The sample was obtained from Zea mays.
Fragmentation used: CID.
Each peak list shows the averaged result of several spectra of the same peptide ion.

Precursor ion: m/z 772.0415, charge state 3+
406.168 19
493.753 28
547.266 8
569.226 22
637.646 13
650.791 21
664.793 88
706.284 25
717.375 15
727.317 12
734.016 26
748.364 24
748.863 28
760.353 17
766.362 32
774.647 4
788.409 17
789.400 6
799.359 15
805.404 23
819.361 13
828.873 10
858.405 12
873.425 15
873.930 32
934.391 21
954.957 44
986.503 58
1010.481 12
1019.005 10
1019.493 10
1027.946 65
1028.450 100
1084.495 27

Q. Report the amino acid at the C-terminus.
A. Lysine (K)

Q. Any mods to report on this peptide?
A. No modifications to list.

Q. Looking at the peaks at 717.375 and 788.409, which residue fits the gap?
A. They sit 71.034 apart, and that matches alanine (A) (residue mass 71.037).

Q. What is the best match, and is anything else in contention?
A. GGYQYHLDLSGHPTAGIGDDIK, probability 99%

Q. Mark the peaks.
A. 1028.450: b20^2+i, 664.793: b12^2, 1027.946: b20^2, 986.503: y10, 954.957: y18^2, 766.362: p-NH3^3, 493.753: y10^2, 748.863: y15^2+i, 1084.495: b21^2, 734.016: y20^3, 706.284: b6, 748.364: y15^2, 569.226: b5, 934.391: b8, 406.168: b4, 788.409: y8, 799.359: b15^2, 873.425: y17^2, 717.375: y7, 819.361: b7, 1010.481: y19-NH3^2, 1019.005: y19^2, 1019.493: y19^2+i, 547.266: y5, 789.400: y8+i